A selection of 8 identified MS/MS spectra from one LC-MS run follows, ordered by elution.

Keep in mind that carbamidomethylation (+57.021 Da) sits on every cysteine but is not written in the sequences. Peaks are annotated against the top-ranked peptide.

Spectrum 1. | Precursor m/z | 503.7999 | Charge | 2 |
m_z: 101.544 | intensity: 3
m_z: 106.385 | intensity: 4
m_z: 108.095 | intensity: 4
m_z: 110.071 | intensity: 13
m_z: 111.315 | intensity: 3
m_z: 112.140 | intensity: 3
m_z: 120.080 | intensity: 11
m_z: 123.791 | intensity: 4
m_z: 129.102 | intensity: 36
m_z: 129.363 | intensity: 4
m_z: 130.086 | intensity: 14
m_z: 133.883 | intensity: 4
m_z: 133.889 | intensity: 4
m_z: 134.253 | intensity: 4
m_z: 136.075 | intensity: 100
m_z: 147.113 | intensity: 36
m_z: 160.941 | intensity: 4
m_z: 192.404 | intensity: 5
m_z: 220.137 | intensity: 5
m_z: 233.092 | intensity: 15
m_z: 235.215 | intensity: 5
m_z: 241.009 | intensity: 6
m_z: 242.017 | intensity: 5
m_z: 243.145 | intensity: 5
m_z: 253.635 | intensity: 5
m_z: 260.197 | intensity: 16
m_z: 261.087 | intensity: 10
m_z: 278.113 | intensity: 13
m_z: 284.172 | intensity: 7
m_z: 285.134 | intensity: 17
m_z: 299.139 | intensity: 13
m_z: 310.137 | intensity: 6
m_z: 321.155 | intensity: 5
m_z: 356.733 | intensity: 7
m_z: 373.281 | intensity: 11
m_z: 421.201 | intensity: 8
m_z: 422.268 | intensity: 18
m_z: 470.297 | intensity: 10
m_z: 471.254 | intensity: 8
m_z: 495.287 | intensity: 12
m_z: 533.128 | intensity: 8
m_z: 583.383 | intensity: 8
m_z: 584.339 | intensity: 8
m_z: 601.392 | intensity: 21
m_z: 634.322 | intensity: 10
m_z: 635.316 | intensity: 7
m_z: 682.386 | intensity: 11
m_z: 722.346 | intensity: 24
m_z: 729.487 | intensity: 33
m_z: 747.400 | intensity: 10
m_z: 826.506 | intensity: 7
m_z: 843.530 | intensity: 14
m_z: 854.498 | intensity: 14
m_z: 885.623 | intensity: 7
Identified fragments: immonium Y = 136.075 | y1-H2O = 129.102 | y1 = 147.113 | y6 = 729.487 | y5 = 601.392 | y7++ = 422.268 | y2 = 260.197 | y7 = 843.530 | y1-NH3 = 130.086 | b2 = 278.113 | parent-NH3++ = 495.287 | y3 = 373.281 | b6 = 747.400 | b2-NH3 = 261.087 | b5 = 634.322 | internal KVEI = 470.297 | internal NKVE = 471.254 | y5-H2O = 583.383 | y6-NH3++ = 356.733 | y7-NH3 = 826.506 | internal NK = 243.145
Candidate: YNKVEIIK
ID confidence: very strong, 99%
PTMs: none; Formula: C47H79N11O13; Calculated monoisotopic mass: 1005.5859 Da; Precursor mass error: -0.6 ppm; Matched intensity: 62%; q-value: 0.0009; Residues whose order the peaks leave open: V4-E5

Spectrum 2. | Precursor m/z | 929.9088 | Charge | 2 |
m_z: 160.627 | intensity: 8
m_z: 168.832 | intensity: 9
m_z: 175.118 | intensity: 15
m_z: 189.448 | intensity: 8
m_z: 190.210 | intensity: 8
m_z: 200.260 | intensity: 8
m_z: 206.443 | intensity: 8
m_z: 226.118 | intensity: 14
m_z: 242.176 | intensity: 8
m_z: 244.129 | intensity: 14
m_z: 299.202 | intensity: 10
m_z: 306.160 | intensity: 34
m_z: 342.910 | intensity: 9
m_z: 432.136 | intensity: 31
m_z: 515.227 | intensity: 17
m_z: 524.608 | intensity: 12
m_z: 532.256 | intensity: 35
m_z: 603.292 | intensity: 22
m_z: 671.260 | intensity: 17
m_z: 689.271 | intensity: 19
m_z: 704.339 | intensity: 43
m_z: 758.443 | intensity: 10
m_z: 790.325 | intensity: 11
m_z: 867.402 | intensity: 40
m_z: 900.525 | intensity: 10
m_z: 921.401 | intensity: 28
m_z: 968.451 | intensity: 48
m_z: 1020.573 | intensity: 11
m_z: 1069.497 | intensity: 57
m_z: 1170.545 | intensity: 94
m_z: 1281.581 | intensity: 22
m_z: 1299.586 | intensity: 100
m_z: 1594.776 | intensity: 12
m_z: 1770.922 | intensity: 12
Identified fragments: y11 = 1299.586 | y10 = 1170.545 | y9 = 1069.497 | y8 = 968.451 | y6 = 704.339 | y7 = 867.402 | y4 = 532.256 | y2 = 306.160 | b4 = 432.136 | parent-NH3++ = 921.401 | y11-H2O = 1281.581 | y5 = 603.292 | b6 = 689.271 | b6-H2O = 671.260 | y4-NH3 = 515.227 | y1 = 175.118 | internal DK = 244.129 | b7 = 790.325
Candidate: DSNDKETTTYTAPEMR
ID confidence: very strong, 99%
PTMs: none; Formula: C75H119N21O32S; Calculated monoisotopic mass: 1857.8051 Da; Precursor mass error: -1.1 ppm; Matched intensity: 80%; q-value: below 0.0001; Residues whose order the peaks leave open: D1-D4, P13-E14

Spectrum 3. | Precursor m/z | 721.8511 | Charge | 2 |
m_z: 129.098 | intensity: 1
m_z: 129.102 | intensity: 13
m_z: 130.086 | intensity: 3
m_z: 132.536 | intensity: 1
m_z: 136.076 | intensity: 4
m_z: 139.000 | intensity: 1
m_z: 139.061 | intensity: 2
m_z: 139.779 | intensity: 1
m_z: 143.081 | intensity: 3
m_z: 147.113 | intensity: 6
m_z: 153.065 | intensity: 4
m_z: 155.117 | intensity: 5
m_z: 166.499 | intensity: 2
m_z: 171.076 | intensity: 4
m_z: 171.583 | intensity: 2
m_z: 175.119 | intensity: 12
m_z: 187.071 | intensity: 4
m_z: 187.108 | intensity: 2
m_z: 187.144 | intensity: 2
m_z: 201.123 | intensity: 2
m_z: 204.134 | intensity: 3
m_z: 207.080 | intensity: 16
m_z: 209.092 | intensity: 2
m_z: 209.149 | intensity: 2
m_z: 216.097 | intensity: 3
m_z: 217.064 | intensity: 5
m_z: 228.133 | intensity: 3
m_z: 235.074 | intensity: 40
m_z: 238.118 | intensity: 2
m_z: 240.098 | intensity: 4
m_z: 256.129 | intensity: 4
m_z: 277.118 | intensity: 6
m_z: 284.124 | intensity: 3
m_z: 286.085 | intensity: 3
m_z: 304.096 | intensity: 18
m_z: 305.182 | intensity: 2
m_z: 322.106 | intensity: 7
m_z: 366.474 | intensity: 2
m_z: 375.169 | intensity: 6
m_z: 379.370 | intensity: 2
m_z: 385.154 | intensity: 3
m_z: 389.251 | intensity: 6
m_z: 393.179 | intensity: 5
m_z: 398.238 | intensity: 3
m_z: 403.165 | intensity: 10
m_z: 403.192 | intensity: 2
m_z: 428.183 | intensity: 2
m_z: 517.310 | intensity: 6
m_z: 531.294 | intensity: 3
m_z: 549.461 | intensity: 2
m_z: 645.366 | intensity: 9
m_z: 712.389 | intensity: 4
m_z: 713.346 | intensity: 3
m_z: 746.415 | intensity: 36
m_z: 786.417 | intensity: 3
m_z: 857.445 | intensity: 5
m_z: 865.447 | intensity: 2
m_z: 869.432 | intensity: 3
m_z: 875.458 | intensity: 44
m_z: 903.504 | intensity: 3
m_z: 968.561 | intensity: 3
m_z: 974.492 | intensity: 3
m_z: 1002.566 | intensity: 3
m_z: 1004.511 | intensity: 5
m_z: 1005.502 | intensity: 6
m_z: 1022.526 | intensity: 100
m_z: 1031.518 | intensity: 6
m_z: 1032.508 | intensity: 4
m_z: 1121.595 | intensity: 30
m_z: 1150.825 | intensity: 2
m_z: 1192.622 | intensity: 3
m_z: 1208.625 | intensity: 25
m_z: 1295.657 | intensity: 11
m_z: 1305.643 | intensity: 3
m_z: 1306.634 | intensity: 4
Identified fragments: y8 = 1022.526 | y7 = 875.458 | b2 = 235.074 | y6 = 746.415 | y9 = 1121.595 | y10 = 1208.625 | b3-H2O = 304.096 | a2 = 207.080 | y1 = 175.119 | y11 = 1295.657 | b4-H2O = 403.165 | y5 = 645.366 | b3 = 322.106 | y4 = 517.310 | y3 = 389.251 | y8-NH3 = 1005.502 | internal FE = 277.118 | y7-H2O = 857.445 | b2-H2O = 217.064 | y8-H2O = 1004.511 | b2-CH4SO = 171.076 | internal SV = 187.108
Candidate: M[+15.9949]SSVFETQQTIR
ID confidence: very strong, 99%
PTMs: oxidation on M1; Formula: C60H99N17O22S; Calculated monoisotopic mass: 1441.6871 Da; Precursor mass error: +0.4 ppm; Matched intensity: 71%; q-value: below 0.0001; Residues whose order the peaks leave open: T10-I11

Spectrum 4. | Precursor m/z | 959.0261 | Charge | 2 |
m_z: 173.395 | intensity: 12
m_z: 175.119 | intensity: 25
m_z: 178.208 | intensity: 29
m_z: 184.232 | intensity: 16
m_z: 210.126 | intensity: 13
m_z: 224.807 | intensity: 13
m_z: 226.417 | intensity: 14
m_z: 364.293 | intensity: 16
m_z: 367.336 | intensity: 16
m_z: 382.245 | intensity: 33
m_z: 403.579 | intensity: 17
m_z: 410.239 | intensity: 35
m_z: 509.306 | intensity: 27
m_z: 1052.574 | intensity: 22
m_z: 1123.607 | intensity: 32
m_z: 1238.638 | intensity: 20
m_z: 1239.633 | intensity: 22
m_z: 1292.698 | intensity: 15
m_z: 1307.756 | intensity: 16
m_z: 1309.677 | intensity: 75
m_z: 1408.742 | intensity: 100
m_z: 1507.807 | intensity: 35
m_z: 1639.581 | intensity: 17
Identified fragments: y12 = 1408.742 | y11 = 1309.677 | y13 = 1507.807 | b5 = 410.239 | a5 = 382.245 | y9 = 1123.607 | b6 = 509.306 | y1 = 175.119 | y10 isotope = 1239.633 | y8 = 1052.574 | y10 = 1238.638
Candidate: VGGPVVVADAYSLKEEKR
ID confidence: strong, 90%
PTMs: none; Formula: C85H141N23O27; Calculated monoisotopic mass: 1916.0367 Da; Precursor mass error: +0.5 ppm; Matched intensity: 69%; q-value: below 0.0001; Residues whose order the peaks leave open: V1-V5, Y11-K17

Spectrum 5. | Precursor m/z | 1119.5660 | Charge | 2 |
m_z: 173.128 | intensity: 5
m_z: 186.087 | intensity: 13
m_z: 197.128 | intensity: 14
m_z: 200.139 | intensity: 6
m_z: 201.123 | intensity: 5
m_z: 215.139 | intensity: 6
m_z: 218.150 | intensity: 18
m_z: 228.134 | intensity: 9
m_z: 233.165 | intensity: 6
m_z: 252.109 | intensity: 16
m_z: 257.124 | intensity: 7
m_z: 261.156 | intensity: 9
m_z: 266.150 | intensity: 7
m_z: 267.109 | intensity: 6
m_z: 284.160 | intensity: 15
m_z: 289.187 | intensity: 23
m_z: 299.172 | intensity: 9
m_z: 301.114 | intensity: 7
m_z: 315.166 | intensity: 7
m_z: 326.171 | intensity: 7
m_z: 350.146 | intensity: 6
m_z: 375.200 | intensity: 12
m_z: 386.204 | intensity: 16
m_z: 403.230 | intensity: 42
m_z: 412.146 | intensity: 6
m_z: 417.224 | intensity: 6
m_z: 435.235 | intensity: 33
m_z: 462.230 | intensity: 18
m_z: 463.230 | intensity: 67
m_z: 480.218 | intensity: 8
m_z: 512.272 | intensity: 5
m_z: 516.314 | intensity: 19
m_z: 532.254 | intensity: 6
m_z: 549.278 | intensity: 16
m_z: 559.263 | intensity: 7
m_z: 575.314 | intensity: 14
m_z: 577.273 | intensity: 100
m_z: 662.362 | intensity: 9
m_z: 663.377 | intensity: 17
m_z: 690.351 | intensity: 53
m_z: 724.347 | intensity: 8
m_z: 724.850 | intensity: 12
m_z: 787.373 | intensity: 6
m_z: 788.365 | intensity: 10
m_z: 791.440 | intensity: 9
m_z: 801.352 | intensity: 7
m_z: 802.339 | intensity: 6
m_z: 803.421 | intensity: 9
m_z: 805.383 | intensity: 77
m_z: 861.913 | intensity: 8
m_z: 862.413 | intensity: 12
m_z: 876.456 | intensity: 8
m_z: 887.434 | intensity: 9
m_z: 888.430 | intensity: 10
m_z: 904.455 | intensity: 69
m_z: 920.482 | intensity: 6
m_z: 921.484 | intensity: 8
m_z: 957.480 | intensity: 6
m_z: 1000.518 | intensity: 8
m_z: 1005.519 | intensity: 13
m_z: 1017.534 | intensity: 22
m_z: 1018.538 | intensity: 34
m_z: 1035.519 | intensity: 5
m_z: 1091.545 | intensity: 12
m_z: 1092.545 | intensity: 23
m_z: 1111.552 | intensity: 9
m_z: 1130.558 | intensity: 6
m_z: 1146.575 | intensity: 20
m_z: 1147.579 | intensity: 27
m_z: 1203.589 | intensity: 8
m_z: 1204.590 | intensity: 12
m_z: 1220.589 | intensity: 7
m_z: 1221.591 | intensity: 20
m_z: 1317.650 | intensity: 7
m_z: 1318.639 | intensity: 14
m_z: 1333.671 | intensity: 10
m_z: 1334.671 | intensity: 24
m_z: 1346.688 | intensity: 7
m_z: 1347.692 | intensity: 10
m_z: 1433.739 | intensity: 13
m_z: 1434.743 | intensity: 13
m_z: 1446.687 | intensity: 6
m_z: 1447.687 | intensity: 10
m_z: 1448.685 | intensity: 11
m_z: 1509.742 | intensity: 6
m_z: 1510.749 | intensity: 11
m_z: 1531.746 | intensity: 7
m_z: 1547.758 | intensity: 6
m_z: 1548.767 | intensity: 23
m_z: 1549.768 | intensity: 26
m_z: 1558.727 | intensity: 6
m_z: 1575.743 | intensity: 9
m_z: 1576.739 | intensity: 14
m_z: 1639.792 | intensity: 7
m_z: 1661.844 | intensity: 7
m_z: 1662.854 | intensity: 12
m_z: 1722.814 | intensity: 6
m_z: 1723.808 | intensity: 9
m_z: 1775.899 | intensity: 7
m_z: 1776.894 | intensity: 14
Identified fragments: y6 = 690.351 | b14 isotope = 1549.768 | b12 = 1334.671 | b14 = 1548.767 | y4 = 462.230 | b3-H2O = 284.160 | y5 = 575.314 | b2-H2O = 197.128 | b16 = 1776.894 | y9 = 1005.519 | y3 = 375.200 | y13 isotope = 1510.749 | y12 isotope = 1347.692 | y8-NH3 isotope = 888.430 | y7 = 803.421 | y8-NH3 = 887.434 | y2 = 261.156 | b14-NH3 = 1531.746 | b12-NH3 = 1317.650 | y12 = 1346.688 | y13 = 1509.742 | b2 = 215.139 | b5-NH3 = 512.272
Candidate: LTSLNAEYNNLTTLDLSNNK
ID confidence: very strong, 99%
PTMs: none; Formula: C95H156N26O36; Calculated monoisotopic mass: 2237.1176 Da; Precursor mass error: -0.0 ppm; Matched intensity: 22%; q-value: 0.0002; Residues whose order the peaks leave open: L1-T2, S3-E7, N9-L11, N19-K20

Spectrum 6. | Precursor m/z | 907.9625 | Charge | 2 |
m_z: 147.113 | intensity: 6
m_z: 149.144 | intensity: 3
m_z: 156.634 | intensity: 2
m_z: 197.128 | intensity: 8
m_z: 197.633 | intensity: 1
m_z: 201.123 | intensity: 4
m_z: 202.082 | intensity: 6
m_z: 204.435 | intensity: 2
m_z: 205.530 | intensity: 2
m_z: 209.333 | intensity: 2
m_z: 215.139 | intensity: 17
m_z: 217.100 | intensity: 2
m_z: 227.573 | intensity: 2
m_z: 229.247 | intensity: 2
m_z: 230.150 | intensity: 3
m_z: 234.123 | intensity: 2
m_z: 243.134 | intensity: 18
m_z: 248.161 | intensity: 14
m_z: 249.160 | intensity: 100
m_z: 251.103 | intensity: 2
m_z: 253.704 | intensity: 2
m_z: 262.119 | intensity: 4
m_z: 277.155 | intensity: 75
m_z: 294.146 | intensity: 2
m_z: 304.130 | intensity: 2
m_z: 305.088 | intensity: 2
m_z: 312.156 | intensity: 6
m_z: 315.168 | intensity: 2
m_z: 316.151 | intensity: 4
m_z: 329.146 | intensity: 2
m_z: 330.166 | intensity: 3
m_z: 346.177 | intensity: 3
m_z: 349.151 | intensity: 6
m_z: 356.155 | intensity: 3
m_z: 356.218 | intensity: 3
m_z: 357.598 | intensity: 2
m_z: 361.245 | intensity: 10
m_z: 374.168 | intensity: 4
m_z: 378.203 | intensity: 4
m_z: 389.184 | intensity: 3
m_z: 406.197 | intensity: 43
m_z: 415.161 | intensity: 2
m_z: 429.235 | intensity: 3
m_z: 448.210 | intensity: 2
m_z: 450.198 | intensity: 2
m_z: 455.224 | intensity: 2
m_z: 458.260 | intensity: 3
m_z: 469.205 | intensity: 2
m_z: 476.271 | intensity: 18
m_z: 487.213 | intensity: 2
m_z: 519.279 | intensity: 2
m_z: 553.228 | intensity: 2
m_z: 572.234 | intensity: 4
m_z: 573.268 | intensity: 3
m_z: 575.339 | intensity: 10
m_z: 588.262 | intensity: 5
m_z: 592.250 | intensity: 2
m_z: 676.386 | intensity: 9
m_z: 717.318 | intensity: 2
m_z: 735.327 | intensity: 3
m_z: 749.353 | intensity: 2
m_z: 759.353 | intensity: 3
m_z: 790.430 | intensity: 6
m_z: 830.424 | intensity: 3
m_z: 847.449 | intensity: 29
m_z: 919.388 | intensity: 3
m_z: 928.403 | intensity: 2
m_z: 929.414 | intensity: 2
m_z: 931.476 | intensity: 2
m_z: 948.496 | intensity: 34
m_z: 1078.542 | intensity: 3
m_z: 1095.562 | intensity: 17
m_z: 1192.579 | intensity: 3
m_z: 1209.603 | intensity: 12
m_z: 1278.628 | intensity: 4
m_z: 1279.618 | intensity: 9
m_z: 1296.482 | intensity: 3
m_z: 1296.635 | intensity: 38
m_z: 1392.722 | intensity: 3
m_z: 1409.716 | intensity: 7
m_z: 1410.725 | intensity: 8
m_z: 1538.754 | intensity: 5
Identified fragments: a2 = 249.160 | b2 = 277.155 | b3 = 406.197 | y12 = 1296.635 | y9 = 948.496 | y8 = 847.449 | y4 = 476.271 | internal LE = 243.134 | internal LT = 215.139 | y10 = 1095.562 | y2 = 248.161 | y11 = 1209.603 | y3 = 361.245 | y5 = 575.339 | y6 = 676.386 | y12-NH3 = 1279.618 | y13 isotope = 1410.725 | internal LT-H2O = 197.128 | y13 = 1409.716 | y7 = 790.430 | internal EIS-H2O = 312.156 | y1 = 147.113 | internal SNF = 349.151 | internal SN = 202.082 | y14 = 1538.754 | internal TGNT = 374.168 | internal IS = 201.123 | a3 = 378.203 | internal NF = 262.119 | y12-H2O = 1278.628 | internal TVD = 316.151 | internal EIS = 330.166 | y2-H2O = 230.150 | y11-NH3 = 1192.579 | y4-H2O = 458.260 | y8-NH3 = 830.424 | internal LEI = 356.218 | internal TVDL = 429.235 | y10-NH3 = 1078.542 | internal ISN = 315.168 | y9-NH3 = 931.476 | internal SNFT = 450.198 | internal NF-CO = 234.123 | b4 = 519.279
Candidate: YLEISNFTGNTVDLTK
ID confidence: very strong, 99%
PTMs: none; Formula: C81H127N19O28; Calculated monoisotopic mass: 1813.9098 Da; Precursor mass error: +0.4 ppm; Matched intensity: 87%; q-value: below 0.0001; Residues whose order the peaks leave open: Y1-L2

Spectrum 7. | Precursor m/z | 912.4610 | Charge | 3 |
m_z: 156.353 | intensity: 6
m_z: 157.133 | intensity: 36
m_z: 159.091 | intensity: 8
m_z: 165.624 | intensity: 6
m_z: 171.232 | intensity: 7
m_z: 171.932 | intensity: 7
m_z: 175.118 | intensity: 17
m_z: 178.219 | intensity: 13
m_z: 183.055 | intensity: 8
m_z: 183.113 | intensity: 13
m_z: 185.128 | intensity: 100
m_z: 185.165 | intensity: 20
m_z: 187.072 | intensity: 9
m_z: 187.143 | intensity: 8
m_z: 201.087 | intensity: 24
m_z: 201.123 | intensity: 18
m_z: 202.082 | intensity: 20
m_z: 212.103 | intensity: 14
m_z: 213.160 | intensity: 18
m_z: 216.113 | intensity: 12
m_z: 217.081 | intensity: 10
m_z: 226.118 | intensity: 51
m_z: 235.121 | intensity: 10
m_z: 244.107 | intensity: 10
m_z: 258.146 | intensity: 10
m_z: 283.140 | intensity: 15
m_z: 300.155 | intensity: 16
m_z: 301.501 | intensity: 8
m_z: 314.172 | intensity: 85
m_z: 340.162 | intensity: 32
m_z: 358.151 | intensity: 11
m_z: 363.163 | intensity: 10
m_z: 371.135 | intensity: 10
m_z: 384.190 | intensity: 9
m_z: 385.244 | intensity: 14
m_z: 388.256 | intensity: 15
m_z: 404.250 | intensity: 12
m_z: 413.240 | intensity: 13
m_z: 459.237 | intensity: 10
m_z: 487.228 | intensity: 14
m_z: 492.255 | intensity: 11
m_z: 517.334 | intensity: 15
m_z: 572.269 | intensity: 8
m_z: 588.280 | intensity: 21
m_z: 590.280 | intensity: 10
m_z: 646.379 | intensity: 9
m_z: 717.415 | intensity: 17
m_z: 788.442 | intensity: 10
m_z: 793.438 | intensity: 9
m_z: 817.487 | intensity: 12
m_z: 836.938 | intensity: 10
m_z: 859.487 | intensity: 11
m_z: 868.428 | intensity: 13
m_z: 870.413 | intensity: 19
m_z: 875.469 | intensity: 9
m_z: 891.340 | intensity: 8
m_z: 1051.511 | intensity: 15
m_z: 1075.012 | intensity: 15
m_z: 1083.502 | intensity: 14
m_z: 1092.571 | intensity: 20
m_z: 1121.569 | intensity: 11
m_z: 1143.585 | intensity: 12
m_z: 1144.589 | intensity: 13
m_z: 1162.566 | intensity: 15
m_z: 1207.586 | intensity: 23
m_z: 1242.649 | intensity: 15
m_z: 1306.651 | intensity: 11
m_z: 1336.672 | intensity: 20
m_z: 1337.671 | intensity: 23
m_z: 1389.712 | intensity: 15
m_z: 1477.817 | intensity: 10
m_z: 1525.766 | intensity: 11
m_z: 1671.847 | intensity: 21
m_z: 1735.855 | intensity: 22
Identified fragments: b2 = 185.128 | b3 = 314.172 | a2 = 157.133 | internal PQN = 340.162 | y10 = 1207.586 | y15 = 1735.855 | internal PQNFT = 588.280 | y6 = 717.415 | internal AEV = 300.155 | y11-CH4SO = 1242.649 | internal PNA = 283.140 | y4 = 517.334 | a4 = 385.244 | internal PQNF = 487.228 | y10-CH4SO isotope = 1144.589 | b4 = 413.240 | y15++ = 868.428 | y10-CH4SO = 1143.585 | y3 = 404.250 | y11 = 1306.651 | y2-H2O = 258.146 | y5 = 646.379 | internal TPNA = 384.190
Candidate: IAEVPQNFTPNAFVDEM[+15.9949]VAELKEK
ID confidence: strong, 90%
PTMs: oxidation on M17; Formula: C122H191N29O40S; Calculated monoisotopic mass: 2734.3524 Da; Precursor mass error: +3.2 ppm; Matched intensity: 44%; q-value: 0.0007; Residues whose order the peaks leave open: I1-A2, P5-T9, P10-F13, D15-V18, K22-K24

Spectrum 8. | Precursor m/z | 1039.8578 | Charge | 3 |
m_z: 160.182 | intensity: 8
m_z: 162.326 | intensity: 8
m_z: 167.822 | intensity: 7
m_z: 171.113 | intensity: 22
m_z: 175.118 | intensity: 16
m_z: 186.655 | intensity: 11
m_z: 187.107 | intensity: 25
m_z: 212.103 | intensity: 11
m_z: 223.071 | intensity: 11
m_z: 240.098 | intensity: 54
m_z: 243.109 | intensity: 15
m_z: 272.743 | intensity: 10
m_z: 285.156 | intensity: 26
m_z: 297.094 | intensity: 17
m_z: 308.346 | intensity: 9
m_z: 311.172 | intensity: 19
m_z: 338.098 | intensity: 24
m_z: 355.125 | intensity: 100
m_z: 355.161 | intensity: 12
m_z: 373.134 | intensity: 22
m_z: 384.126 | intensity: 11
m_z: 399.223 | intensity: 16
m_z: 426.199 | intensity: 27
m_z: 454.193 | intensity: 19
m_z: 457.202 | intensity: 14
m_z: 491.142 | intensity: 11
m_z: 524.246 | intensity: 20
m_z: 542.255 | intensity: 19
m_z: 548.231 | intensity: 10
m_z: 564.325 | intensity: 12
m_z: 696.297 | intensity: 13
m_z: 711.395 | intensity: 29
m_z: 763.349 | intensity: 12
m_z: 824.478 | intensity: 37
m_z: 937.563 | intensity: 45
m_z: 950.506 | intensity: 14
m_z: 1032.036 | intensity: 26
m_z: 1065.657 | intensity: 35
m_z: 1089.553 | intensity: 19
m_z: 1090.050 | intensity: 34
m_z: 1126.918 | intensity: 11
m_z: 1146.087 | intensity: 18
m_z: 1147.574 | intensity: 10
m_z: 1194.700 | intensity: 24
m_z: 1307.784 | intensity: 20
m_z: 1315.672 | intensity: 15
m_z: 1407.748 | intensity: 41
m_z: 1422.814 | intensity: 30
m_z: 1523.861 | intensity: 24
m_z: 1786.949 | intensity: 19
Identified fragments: b3-H2O = 355.125 | b2-H2O = 240.098 | y7 = 937.563 | y6 = 824.478 | y8 = 1065.657 | y17++ isotope = 1090.050 | y11 = 1422.814 | y5 = 711.395 | y16++ = 1032.036 | internal VAN = 285.156 | y9 = 1194.700 | y12 = 1523.861 | b3 = 373.134 | internal VA = 171.113 | y10 = 1307.784 | y17++ = 1089.553 | b4-H2O = 454.193 | y18++ = 1146.087 | y1 = 175.118 | internal GIID = 399.223 | internal ANG = 243.109 | y15++ = 950.506 | b7-H2O = 696.297 | y4 = 564.325
Candidate: EQDVANGIIDYNDFTDLEKLLFNFKR
ID confidence: very strong, 99%
PTMs: none; Formula: C141H213N35O45; Calculated monoisotopic mass: 3116.5455 Da; Precursor mass error: +2.0 ppm; Matched intensity: 63%; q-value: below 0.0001; Residues whose order the peaks leave open: E1-D3, V4-I8, N12-F14, N23-K25

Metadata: The sample is from Flavobacterium johnsoniae UW101. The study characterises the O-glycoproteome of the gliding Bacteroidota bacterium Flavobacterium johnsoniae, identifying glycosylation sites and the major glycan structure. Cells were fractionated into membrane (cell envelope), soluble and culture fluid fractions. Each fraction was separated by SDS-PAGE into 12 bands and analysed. Sample details: strain: UW101; extract: SDS-PAGE gel bands, trypsin digest. The proteins had been digested by trypsin. Instrument | Orbitrap Fusion Lumos.